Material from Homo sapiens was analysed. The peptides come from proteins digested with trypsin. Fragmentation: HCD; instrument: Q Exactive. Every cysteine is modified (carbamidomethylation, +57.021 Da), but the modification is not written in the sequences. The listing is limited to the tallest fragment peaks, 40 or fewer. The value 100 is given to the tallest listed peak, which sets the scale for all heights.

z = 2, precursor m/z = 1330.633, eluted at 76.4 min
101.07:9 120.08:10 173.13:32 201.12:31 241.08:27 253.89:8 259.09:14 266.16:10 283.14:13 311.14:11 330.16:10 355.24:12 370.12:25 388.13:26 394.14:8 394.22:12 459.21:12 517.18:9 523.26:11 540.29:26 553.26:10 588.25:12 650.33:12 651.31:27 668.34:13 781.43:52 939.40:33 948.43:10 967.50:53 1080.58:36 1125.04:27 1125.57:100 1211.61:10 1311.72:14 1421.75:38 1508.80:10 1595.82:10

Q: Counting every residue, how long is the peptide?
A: The peptide is 22 residues long.

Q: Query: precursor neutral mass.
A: It comes to 2659.251 Da, via (m/z − 1.00728) × 2.

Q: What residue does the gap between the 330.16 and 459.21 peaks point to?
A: The two peaks differ by 129.05; this matches glutamate (E), residue mass 129.04.

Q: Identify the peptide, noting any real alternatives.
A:
1. TVEEEESNFSSPLMLWLQQEQK(+8.01)	99%

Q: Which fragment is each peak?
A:
967.50	y7
781.43	y6
1421.75	y11
1080.58	y8
173.13	a2
201.12	b2
241.08	int. EE-H2O
651.31	y5-NH3
540.29	y4
388.13	int. EEE
370.12	int. EEE-H2O
259.09	int. EE
668.34	y5
459.21	b4
650.33	y5-H2O
394.22	y3-H2O
588.25	b5
523.26	y4-NH3
1508.80	y12
1595.82	y13
1211.61	y9
120.08	F immonium
330.16	b3
266.16	y2-NH3
517.18	int. EEEE
101.07	Q immonium

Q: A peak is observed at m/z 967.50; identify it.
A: The ion at m/z 967.50 is y7, corresponding to the last 7 residues (WLQQEQK), charge 1+.

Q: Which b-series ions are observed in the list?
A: b2, b3, b4 and b5.

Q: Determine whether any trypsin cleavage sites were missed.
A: There are none.